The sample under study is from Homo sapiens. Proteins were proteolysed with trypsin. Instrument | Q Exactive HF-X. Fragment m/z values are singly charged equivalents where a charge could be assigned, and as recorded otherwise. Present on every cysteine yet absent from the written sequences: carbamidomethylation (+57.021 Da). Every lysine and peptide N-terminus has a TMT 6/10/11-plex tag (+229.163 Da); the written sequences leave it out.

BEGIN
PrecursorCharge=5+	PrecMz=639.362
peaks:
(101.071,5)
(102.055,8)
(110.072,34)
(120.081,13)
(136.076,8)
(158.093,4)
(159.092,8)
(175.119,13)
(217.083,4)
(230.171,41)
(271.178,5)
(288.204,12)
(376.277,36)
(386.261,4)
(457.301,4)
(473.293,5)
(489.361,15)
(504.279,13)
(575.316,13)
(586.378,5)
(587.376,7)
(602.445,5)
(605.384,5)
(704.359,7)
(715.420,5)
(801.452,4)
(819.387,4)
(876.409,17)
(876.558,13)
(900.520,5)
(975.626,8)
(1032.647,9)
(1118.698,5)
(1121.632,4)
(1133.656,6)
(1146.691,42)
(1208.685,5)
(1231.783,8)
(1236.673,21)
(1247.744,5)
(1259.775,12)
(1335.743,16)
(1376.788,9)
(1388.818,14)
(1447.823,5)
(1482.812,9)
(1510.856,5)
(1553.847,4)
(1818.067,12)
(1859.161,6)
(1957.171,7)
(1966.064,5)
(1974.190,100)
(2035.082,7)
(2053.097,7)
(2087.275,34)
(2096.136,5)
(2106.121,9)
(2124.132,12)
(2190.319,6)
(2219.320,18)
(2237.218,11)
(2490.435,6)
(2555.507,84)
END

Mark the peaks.
Imm-E at 102.055 | y1-NH3 at 158.093 | y1 at 175.119 | tag ion at 230.171 | y2-NH3 at 271.178 | y2 at 288.204 | y4 at 504.279 | y5 at 575.316 | internal IKD at 586.378 | y6 at 704.359 | internal EIKD at 715.420 | y7 at 819.387 | y8 at 876.409 | b4 at 876.558 | b5 at 975.626 | b6 at 1032.647 | a7 at 1118.698 | b7 at 1146.691 | a8 at 1231.783 | b8 at 1259.775 | b9 at 1388.818 | b11 at 1859.161 | b12-NH3 at 1957.171 | b12 at 1974.190 | b13 at 2087.275

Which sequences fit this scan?
#1 STTKVGNIEIKDLMVGDEASELR (0.99)

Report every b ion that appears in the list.
b4, b5, b6, b7, b8, b9, b11, b12 and b13.

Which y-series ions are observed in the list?
y1, y2, y4, y5, y6, y7 and y8.